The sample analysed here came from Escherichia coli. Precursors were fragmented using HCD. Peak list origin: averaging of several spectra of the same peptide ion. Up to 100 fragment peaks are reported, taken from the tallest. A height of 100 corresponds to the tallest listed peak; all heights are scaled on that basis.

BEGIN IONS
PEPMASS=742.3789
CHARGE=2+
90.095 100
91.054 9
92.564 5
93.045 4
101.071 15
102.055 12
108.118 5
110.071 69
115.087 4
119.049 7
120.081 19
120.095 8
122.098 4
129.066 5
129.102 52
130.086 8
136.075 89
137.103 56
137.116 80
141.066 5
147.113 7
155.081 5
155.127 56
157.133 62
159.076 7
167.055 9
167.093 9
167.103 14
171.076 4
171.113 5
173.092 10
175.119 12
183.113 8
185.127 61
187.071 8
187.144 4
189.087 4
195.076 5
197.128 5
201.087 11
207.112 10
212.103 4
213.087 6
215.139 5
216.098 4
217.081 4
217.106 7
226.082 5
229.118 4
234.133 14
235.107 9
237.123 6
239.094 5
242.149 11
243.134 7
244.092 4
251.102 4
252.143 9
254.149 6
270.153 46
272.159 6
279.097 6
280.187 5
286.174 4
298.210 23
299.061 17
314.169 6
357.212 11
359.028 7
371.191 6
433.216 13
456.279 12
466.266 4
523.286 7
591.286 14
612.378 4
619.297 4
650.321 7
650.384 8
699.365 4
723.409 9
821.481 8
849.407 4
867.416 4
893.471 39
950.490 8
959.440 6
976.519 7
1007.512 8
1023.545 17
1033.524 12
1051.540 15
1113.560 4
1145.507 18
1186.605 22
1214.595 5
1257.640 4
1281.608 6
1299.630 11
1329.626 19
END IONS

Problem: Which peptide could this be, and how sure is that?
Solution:
- ALGELR[Label:13C(6)15N(4)]QDGTYDK[Label:13C(6)15N(2)] | confident

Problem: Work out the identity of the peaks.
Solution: immonium Y = 136.075; y(1)-H2O+ = 137.116; a(2)+ = 157.133; b(2)+ = 185.127; y(1)+ = 155.127; y(2)+ = 270.153; b(8)+ = 893.471; a(11)+ = 1186.605; b(12)+ = 1329.626; a(10)+ = 1023.545; b(10)+ = 1051.540; immonium Q = 101.071; y(5)+ = 591.286; y(3)+ = 433.216; b(10)-H2O+ = 1033.524; immonium E = 102.055; y(11)+ = 1299.630; b(3)+ = 242.149; y(2)-H2O+ = 252.143; b(9)+ = 950.490; b(6)+ = 650.384; y(11)++ = 650.321; internal LR[Label:13C(6)15N(4)]QD = 523.286; b(4)+ = 371.191; y(11)-H2O+ = 1281.608; b(11)+ = 1214.595; y(9)+ = 1113.560; b(5)-H2O+ = 466.266

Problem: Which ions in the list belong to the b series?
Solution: b2, b3, b4, b6, b8, b9, b10, b11 and b12.

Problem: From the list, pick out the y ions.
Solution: y1, y2, y3, y5, y9 and y11.

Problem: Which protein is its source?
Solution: Lysine/arginine/ornithine-binding periplasmic protein (argT, P09551), residues 235 to 247.